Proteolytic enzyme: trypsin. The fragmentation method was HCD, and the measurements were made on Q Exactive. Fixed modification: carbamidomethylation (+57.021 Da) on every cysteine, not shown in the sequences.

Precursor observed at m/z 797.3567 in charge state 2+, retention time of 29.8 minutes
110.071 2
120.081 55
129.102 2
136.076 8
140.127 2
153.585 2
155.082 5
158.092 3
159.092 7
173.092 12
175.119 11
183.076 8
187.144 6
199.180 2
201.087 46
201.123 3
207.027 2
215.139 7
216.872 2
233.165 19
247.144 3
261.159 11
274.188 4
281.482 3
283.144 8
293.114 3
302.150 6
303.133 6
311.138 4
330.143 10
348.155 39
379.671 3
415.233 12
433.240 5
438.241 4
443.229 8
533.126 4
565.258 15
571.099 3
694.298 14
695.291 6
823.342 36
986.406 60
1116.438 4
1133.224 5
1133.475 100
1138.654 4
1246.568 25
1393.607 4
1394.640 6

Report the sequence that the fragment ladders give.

Precursor neutral mass is 1592.699 Da (m/z 797.3567, charge state 2+).

The y ladder begins at 19.018 (water plus a proton) and is read from the C-terminus:
y1 175.119: +156.101 = R
y2 274.188: +99.069 = V
y4 565.258: +291.070 = a gap that could be C(+57.02) + M
y5 694.298: +129.040 = E
y6 823.342: +129.044 = E
y7 986.406: +163.064 = Y
y8 1133.475: +147.069 = F
y9 1246.568: +113.093 = L/I
Whole peptide (MH+) minus the last y ion: 347.14 = an unread stretch

Beginning at a proton (1.007), read the b ions from the N-terminus:
b2 201.087: +200.080 = a gap that could be A + E
b3 348.155: +147.068 = F

Together the steps give [200.080 Da]FLFYEE[291.070 Da]VR, with each open stretch written as its mass. I and L are not distinguished.

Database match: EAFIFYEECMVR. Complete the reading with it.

Gap 200.080 -> EA (200.080)
Gap 291.070 -> C[Carbamidomethyl]M (291.071)
Peptide mass: 1592.700 Da (calculated).

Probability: 0.99
Labelled peaks: 120.081 is Imm-F; 136.076 is Imm-Y; 158.092 is y1-NH3; 173.092 is a2; 175.119 is y1; 183.076 is b2-H2O; 201.087 is b2; 233.165 is int FI-CO; 261.159 is int FI; 274.188 is y2; 283.144 is int FY-CO; 293.114 is int YE; 311.138 is int FY; 330.143 is b3-H2O; 348.155 is b3; 443.229 is b4-H2O; 565.258 is y4; 694.298 is y5; 823.342 is y6; 986.406 is y7; 1116.438 is y8-NH3; 1133.475 is y8; 1246.568 is y9